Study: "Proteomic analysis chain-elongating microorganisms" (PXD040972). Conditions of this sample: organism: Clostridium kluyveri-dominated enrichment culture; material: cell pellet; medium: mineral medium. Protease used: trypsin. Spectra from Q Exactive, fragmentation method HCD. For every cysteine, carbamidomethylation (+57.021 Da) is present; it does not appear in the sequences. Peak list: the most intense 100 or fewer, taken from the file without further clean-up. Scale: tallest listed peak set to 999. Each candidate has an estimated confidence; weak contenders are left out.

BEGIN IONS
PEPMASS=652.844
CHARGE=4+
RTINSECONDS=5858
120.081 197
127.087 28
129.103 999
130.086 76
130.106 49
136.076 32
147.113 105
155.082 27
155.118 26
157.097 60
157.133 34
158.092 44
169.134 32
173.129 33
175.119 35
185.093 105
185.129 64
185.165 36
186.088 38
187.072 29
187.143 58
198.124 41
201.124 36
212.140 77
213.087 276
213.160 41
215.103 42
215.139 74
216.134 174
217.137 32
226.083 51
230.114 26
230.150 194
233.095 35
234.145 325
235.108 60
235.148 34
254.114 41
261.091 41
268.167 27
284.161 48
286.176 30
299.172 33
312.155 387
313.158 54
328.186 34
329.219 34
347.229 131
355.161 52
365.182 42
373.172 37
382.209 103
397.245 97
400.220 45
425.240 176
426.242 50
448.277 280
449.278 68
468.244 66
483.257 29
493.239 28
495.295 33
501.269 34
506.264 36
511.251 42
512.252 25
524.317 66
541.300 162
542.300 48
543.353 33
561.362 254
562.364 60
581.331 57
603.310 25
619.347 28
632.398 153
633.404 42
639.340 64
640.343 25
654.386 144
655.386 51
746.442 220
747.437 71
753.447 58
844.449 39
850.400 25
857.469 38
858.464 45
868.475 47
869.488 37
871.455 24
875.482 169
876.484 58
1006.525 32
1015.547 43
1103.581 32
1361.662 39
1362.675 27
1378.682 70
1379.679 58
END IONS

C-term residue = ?
K (lysine).

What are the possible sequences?
  TKPDVIVDFSKPSSTMENALTISK (confident)

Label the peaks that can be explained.
* 120.081 = immonium F
* 129.103 = y1-18
* 130.086 = y1-17
* 130.106 = y1-18+i
* 147.113 = y1
* 157.097 = internal-PS-28
* 157.133 = internal-AL-28
* 158.092 = internal-NA-28
* 173.129 = internal-IS-28
* 185.093 = internal-PS
* 185.129 = internal-AL
* 185.165 = internal-VI-28
* 186.088 = internal-NA
* 187.143 = internal-LT-28
* 201.124 = internal-IS
* 212.140 = b2-18
* 213.087 = internal-PD
* 213.160 = internal-VI
* 215.103 = internal-DV
* 215.139 = internal-LT
* 216.134 = y2-18
* 217.137 = y2-18+i
* 230.150 = b2
* 233.095 = internal-TM
* 234.145 = y2
* 235.108 = internal-FS
* 235.148 = y2+i
* 261.091 = internal-ME
* 268.167 = internal-ALT-18
* 286.176 = internal-ALT
* 299.172 = internal-NAL
* 312.155 = internal-PDV
* 313.158 = internal-PDV+i
* 328.186 = internal-DVI
* 329.219 = y3-18
* 347.229 = y3
* 373.172 = internal-PSST
* 400.220 = internal-SKPS
* 425.240 = internal-PDVI
* 426.242 = internal-PDVI+i
* 448.277 = y4
* 449.278 = y4+i
* 501.269 = b14^3
* 541.300 = b5
* 542.300 = b5+i
* 543.353 = y5-18
* 561.362 = y5
* 562.364 = y5+i
* 632.398 = y6
* 633.404 = y6+i
* 639.340 = internal-PDVIVD
* 640.343 = internal-PDVIVD+i
* 746.442 = y7
* 753.447 = b7
* 857.469 = y8-18
* 858.464 = y8-17
* 868.475 = b8
* 875.482 = y8
* 876.484 = y8+i
* 1006.525 = y9
* 1015.547 = b9
* 1361.662 = y13-17
* 1362.675 = y13-17+i
* 1378.682 = y13
* 1379.679 = y13+i

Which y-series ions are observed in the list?
y1, y2, y3, y4, y5, y6, y7, y8, y9 and y13.

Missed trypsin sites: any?
No.

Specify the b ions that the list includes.
b2, b5, b7, b8, b9 and b14.